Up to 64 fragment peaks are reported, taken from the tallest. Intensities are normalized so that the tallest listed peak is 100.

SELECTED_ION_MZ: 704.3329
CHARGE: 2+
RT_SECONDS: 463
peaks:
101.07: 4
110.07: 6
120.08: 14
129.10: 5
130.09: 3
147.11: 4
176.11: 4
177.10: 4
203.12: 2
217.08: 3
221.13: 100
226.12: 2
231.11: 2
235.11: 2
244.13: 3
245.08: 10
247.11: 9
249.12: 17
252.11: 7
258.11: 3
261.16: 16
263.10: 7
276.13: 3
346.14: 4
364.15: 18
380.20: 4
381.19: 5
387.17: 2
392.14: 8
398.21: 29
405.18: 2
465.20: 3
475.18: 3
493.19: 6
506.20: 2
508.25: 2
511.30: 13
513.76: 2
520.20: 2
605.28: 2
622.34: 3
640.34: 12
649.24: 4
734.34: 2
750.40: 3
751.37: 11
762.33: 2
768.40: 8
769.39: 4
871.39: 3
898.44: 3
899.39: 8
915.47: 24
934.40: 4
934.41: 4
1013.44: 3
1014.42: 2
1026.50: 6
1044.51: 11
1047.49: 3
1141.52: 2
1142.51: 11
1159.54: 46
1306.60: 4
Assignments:
- 147.11: y1 +K
- 261.16: y2 +N
- 398.21: y3 +H
- 511.30: y4 +L
- 640.34: y5 +E
- 768.40: y6 +Q
- 915.47: y7 +F
- 1044.51: y8 +E
- 1159.54: y9 +D
- 1306.60: y10 +F
- 249.12: b2 +TF
- 364.15: b3 +D
- 493.19: b4 +E
- 129.10: y1-18
- 130.09: y1-17
- 244.13: y2-17
- 381.19: y3-17
- 751.37: y6-17
- 898.44: y7-17
- 1026.50: y8-18
- 513.76: y8-18^2
- 1141.52: y9-18
- 1142.51: y9-17
- 231.11: b2-18
- 346.14: b3-18
- 475.18: b4-18
- 221.13: a2
- 465.20: a4
- 235.11: int(FD-28)
- 245.08: int(DE)
- 252.11: int(HN)
- 258.11: int(QE)
- 263.10: int(FD)
- 387.17: int(EFQ-18)
- 392.14: int(FDE)
- 405.18: int(EFQ)
- 508.25: int(QELH)
- 520.20: int(DEFQ)
- 101.07: Q immonium
- 110.07: H immonium
- 120.08: F immonium
Candidates, best first: {"TFDEFQELHNK": "high, 99%"}
Modifications: none | Molecular formula: C63H90N16O21 | Calculated monoisotopic mass: 1406.6466 Da | Precursor error: +3.3 ppm | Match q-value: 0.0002 | Order not shown by the fragments: none

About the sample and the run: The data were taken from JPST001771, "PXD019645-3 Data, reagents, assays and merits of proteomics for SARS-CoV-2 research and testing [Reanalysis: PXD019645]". The protease here was trypsin. Data were collected on Orbitrap Fusion Lumos.